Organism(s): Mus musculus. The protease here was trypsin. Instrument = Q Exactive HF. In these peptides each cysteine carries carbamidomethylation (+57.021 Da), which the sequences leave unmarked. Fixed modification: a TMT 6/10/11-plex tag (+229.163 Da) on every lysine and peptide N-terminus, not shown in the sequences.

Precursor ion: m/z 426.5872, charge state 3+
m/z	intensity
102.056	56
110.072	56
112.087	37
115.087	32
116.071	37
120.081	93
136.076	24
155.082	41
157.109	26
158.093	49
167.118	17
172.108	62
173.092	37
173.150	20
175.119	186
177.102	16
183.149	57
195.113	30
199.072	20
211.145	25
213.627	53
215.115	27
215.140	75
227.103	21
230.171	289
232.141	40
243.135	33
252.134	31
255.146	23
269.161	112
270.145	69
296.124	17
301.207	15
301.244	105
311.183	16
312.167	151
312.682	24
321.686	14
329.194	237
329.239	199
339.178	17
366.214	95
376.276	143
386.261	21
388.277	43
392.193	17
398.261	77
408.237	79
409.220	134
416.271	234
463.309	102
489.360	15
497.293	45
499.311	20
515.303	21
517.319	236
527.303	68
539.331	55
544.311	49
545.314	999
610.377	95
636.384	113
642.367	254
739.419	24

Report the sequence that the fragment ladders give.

Since the precursor at m/z 426.5872 has charge 3+, its neutral mass is 1276.740 Da.

We read the y series from the C-terminus, starting from water plus a proton (19.018):
y1 175.119: +156.101 = R
y2 232.141: +57.022 = G
y3 329.194: +97.053 = P
y5 539.331: +210.137 = a gap that could be L/I + P
y6 636.384: +97.053 = P
From the end of the y ladder to the whole peptide (MH+): 641.36 = a stretch of undetermined residues

We read the b series from the N-terminus, starting from a proton (1.007):
b1 329.239: +328.232 = V with the terminal +229.16
b2 416.271: +87.032 = S
b3 545.314: +129.043 = E
b4 642.367: +97.053 = P
b5 739.419: +97.052 = P

These singly charged ions give only part of the sequence: VSEPP<gap 210.137>PGR.

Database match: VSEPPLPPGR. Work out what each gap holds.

- LP: calculated 210.137, observed 210.137
The peptide's calculated mass is 1276.734 Da.

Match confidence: 99%
Assigned peaks: 102.056 is immonium E | 112.087 is immonium R-NH3 | 155.082 is internal PG | 157.109 is y1-H2O | 158.093 is y1-NH3 | 167.118 is internal PP-CO | 175.119 is y1 | 183.149 is internal PL-CO | 195.113 is internal PP | 211.145 is internal PL | 213.627 is y4^2+ | 215.115 is y2-NH3 | 227.103 is internal EP | 230.171 is cleaved tag | 232.141 is y2 | 252.134 is internal PPG | 301.244 is a1 | 311.183 is y3-H2O | 312.167 is y3-NH3 | 329.194 is y3 | 329.239 is b1 | 388.277 is a2 | 398.261 is b2-H2O | 408.237 is y4-H2O | 409.220 is y4-NH3 | 416.271 is b2 | 517.319 is a3 | 527.303 is b3-H2O | 539.331 is y5 | 545.314 is b3 | 636.384 is y6 | 642.367 is b4 | 739.419 is b5